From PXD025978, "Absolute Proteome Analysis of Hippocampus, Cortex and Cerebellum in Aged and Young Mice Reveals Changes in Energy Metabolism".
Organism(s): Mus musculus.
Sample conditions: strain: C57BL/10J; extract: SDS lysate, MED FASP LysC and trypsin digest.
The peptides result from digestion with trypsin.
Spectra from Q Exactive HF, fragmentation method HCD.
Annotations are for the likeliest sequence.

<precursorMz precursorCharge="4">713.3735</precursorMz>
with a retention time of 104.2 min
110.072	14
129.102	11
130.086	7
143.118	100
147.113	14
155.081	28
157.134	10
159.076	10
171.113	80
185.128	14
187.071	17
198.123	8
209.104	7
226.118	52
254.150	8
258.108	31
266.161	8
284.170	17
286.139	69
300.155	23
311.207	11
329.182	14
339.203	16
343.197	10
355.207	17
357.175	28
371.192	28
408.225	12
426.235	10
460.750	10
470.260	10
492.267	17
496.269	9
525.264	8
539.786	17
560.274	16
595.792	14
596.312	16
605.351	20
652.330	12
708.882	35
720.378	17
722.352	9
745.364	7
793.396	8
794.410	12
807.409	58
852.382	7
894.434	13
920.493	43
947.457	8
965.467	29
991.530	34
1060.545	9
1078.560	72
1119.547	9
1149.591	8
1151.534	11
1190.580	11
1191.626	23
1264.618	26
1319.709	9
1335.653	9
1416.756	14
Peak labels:
147.113 → y1 +K
284.170 → y2 +H
355.207 → y3 +A
492.267 → y4 +H
605.351 → y5 +L
720.378 → y6 +D
807.409 → y7 +S
920.493 → y8 +L
460.750 → y8²⁺
991.530 → y9 +A
496.269 → y9²⁺
1078.560 → y10 +S
539.786 → y10²⁺
1319.709 → y13 +GAL
1416.756 → y14 +P
708.882 → y14²⁺
185.128 → b2 +IA
300.155 → b3 +D
371.192 → b4 +A
129.102 → y1-H2O
130.086 → y1-NH3
266.161 → y2-H2O
1060.545 → y10-H2O
157.134 → a2
343.197 → a4
155.081 → int PG
159.076 → int AS
187.071 → int AD
209.104 → int HA
226.118 → int PGA
258.108 → int ADA
329.182 → int GALS
339.203 → int LPGA
426.235 → int PGALS
110.072 → immonium H
Candidates, best first:
1. IADALASAAGHLDDLPGALSALSDLHAHK, probability 99%
Formula: C124H200N36O41 | Mass error: -0.8 ppm | Intensity explained: 55% | Protein: Alpha-globin (Hbat1, A8DUV1) | Protein positions: 63-91 | Species: Mus musculus | Order taken from the database: I1-A2, L5-L15, G17-L19